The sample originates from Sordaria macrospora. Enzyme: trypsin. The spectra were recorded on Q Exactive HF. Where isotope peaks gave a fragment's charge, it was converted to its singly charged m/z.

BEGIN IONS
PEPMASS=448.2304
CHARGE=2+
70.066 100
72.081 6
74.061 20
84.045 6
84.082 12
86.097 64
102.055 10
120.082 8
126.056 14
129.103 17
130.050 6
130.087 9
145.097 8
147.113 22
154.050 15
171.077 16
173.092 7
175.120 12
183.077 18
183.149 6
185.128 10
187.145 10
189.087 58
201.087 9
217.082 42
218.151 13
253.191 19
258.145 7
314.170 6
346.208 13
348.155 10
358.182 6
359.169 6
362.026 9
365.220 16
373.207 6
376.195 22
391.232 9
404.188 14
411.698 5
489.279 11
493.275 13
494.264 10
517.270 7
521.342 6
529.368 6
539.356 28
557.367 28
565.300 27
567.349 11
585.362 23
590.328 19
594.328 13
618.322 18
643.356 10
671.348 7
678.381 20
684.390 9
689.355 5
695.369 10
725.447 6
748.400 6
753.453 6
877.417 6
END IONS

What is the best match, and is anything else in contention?
#1 (+42.01)-SATTFAQK: 99%

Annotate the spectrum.
74.06 (T immonium), 84.05 (Q-NH3 immonium), 84.08 (K-NH3 immonium), 102.06 (a(1)), 120.08 (F immonium), 129.10 (y(1)-H2O), 130.05 (b(1)), 130.09 (y(1)-NH3), 147.11 (y(1)), 173.09 (a(2)), 183.08 (b(2)-H2O), 201.09 (b(2)), 258.15 (y(2)-NH3), 346.21 (y(3)), 493.28 (y(4)), 594.33 (y(5)), 695.37 (y(6)), 748.40 (y(7)-H2O)

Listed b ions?
b1 and b2.